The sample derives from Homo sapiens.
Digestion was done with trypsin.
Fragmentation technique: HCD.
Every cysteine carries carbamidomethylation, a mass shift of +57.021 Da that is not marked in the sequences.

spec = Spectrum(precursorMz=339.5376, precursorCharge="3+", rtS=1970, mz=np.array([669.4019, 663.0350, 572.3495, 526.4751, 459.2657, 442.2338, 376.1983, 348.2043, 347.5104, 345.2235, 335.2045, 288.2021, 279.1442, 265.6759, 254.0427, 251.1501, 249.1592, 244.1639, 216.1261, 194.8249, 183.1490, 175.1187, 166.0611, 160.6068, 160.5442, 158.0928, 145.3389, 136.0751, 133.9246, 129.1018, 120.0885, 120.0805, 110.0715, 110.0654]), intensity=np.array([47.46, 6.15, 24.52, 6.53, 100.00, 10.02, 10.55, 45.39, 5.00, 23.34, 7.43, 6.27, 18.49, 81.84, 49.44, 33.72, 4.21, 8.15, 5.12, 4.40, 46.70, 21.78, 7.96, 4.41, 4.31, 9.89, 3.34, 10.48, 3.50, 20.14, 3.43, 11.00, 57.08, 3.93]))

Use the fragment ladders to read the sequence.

The precursor appears at m/z 339.5376 with charge 3+; its neutral mass is 1015.591 Da.

y ladder as read from the C-terminus, with water plus a proton (19.018) as the base:
y1 175.1187: +156.1009 = R
y2 288.2021: +113.0834 = L/I
y3 345.2235: +57.0214 = G
y4 459.2657: +114.0422 = N
y5 572.3495: +113.0838 = L/I
y6 669.4019: +97.0524 = P
Delta (MH+ - last y): 347.20 = a gap, not read here

So far the sequence reads {347.20}PLNGLR, with masses in place of the unread parts. Mass does not tell L from I, so L stands for either.

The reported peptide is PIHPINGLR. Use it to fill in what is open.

347.20: PIH, 347.196 by calculation
Peptide mass: 1015.593 Da (calculated).

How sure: high
Labelled peaks: 110.07 imm(H); 158.09 y1-NH3; 175.12 y1; 183.15 a2; 251.15 IH internal; 288.20 y2; 335.20 y6 2+; 345.22 y3; 348.20 b3; 459.27 y4; 572.35 y5; 669.40 y6